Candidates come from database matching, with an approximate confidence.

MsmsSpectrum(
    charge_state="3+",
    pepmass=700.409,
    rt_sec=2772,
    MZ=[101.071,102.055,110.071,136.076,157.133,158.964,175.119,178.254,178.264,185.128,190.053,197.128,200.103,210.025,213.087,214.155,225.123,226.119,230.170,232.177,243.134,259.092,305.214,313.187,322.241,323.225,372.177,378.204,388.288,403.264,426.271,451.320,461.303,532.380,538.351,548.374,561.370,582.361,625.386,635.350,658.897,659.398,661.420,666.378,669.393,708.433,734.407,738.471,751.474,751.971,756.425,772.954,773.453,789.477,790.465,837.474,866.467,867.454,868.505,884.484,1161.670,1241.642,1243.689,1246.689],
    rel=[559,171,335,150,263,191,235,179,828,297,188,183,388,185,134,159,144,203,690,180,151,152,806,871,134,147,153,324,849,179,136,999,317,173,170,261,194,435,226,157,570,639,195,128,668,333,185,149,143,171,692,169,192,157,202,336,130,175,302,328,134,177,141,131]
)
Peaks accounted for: 451.320 [y1] | 582.361 [y2] | 669.393 [y3] | 756.425 [y4] | 884.484 [y5] | 658.897 [y6 2+] | 708.433 [y7 2+] | 772.954 [y8 2+] | 837.474 [y9 2+] | 185.128 [b2] | 313.187 [b3] | 426.271 [b4] | 866.467 [y5-H2O] | 867.454 [y5-NH3] | 157.133 [a2] | 372.177 [int LEE] | 661.420 [int EVK(tmtpro)] | 789.477 [int EVK(tmtpro)Q] | 790.465 [int EEVK(tmtpro)] | 101.071 [Q immonium] | 102.055 [E immonium] | 305.214 [tag ion] | 659.398 [y6 2+ isotope] | 773.453 [y8 2+ isotope]
Peptide: IAQLEEVK(tmtpro)QSSMK(tmtpro), almost certain
Modified residues: a TMTpro tag on K8 and a TMTpro tag on K13
Chemical formula: C79[13C]14H161N19[15N]4O28S
Theoretical neutral mass: 2098.1953 Da
Protein match: ATP synthase peripheral stalk subunit b, mitochondrial (Atp5pb, Q9CQQ7)
Precursor neutral mass: 2098.205 Da
Order not shown by the fragments: I1-A2

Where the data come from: In terms of species, the sample is from Mus musculus. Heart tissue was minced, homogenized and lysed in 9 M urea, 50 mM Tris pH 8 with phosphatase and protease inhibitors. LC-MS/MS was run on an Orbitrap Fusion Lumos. The sample: material: heart. Protein digestion was performed with trypsin. Spectra were recorded on Orbitrap Fusion Lumos using HCD fragmentation.